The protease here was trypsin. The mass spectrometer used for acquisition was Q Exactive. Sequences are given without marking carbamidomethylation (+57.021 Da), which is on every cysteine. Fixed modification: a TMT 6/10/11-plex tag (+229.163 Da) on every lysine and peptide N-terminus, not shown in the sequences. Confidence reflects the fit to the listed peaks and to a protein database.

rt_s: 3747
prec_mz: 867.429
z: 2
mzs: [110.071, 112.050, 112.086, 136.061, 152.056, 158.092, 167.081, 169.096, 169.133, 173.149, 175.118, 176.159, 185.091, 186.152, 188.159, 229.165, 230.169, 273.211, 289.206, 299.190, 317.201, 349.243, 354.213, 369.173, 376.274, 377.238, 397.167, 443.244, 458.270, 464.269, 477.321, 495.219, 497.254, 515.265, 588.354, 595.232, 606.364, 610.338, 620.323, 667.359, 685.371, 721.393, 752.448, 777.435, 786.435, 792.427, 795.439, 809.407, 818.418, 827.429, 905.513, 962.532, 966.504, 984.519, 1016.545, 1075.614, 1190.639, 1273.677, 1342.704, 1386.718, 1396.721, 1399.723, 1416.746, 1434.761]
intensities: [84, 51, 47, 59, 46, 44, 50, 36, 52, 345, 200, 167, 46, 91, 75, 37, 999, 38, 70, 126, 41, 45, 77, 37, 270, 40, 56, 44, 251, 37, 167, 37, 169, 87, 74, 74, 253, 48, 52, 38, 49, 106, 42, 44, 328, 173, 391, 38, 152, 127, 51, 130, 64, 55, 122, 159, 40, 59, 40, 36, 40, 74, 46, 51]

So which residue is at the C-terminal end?
Lysine (K)

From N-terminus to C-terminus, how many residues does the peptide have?
Residue count: 11.

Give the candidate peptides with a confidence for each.
S[Phospho]M[Oxidation]DLGIADETK (near certain)

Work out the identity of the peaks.
m/z 230.169: whole tag
m/z 369.173: a1
m/z 376.274: y1
m/z 397.167: b1
m/z 477.321: y2
m/z 588.354: y3-18
m/z 595.232: b3-64
m/z 606.364: y3
m/z 721.393: y4
m/z 792.427: y5
m/z 905.513: y6
m/z 962.532: y7
m/z 1075.614: y8
m/z 1190.639: y9
m/z 1273.677: y10-64

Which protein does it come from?
Partitioning defective 3 homolog (PARD3, Q8TEW0), residues 852 to 862.

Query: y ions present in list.
y1, y2, y3, y4, y5, y6, y7, y8 and y9.

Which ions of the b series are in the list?
b1.